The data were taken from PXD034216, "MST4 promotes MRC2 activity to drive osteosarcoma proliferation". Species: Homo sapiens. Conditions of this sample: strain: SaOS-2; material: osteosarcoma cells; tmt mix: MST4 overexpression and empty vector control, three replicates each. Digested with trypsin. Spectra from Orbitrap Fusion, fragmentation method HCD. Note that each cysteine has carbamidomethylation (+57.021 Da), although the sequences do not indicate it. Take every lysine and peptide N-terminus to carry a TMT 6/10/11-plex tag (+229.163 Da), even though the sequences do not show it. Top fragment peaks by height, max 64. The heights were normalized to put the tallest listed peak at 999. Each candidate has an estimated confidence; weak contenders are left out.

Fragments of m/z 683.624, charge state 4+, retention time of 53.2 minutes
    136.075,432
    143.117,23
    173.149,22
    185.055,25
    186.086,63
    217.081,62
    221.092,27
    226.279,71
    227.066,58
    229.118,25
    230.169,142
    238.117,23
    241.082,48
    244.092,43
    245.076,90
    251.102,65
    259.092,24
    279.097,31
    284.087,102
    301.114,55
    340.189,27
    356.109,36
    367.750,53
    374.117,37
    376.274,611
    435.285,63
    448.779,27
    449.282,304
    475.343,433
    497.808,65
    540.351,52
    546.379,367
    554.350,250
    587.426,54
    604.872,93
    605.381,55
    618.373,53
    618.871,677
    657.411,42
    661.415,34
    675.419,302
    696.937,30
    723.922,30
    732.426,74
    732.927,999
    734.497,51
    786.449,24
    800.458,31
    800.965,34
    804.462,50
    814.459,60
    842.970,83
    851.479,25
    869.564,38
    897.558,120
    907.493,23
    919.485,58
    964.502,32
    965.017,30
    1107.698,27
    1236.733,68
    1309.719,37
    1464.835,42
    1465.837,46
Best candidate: KFYPLEIDYGQDEEAVK, 99%
Formula: C118[13C]12H198N23[15N]3O37; Calculated mass: 2730.4725 Da; Intensity explained: 87%; Bond coverage: 15 of 16; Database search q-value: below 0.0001; Organism: Homo sapiens; Neutral mass: 2730.467 Da
Identified fragments:
mz,ion
136.075,immonium Y
186.086,int GQ
217.081,int DE-CO
221.092,int YG
227.066,int DE-H2O
229.118,int ID
230.169,cleaved tag
241.082,int EE-H2O
244.092,int QD
245.076,int DE
251.102,int DY-CO
259.092,int EE
279.097,int DY
301.114,int GQD
356.109,int DEE-H2O
367.750,b2++
374.117,int DEE
376.274,y1
449.282,b3++
475.343,y2
497.808,b4++
546.379,y3
554.350,b5++
587.426,b1
618.871,b6++
657.411,y4-H2O
675.419,y4
723.922,b8-H2O++
732.927,b8++
734.497,b2
786.449,y5-H2O
804.462,y5
814.459,b9++
842.970,b10++
869.564,a3
897.558,b3
919.485,y6
964.502,b12++
1107.698,b5
1236.733,b6
1464.835,b8
1465.837,b8 13C